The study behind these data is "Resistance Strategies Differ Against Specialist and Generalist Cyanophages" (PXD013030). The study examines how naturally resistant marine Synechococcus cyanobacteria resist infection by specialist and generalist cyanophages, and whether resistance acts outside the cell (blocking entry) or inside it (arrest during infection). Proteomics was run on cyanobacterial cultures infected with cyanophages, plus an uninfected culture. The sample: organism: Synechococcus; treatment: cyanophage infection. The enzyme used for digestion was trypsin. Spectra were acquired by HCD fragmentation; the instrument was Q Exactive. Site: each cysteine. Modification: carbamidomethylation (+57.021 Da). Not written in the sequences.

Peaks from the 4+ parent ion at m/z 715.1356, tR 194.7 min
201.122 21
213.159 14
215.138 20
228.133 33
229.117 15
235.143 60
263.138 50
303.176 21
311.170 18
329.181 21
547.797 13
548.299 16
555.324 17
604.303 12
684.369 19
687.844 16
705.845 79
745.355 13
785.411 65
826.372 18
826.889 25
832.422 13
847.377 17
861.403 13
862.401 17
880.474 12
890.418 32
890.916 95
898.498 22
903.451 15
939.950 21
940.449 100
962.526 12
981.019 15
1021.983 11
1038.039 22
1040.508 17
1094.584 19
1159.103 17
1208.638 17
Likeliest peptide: LNTIVELNSNTINKYELITETGHLK
Probability correct: 99%
Bonds covered: 12 of 24 | Stretches of unproven order: L1-N2, S9-N10, T11-L17, T21-K25
Peak identities:
y5+	555.32
y6+	684.37
y7+	785.41
y8+	898.50
y15++	880.47
y17++	981.02
y18++	1038.04
y19++	1094.58
y20++	1159.10
y21++	1208.64
b2+	228.13
b3+	329.18
b3-H2O+	311.17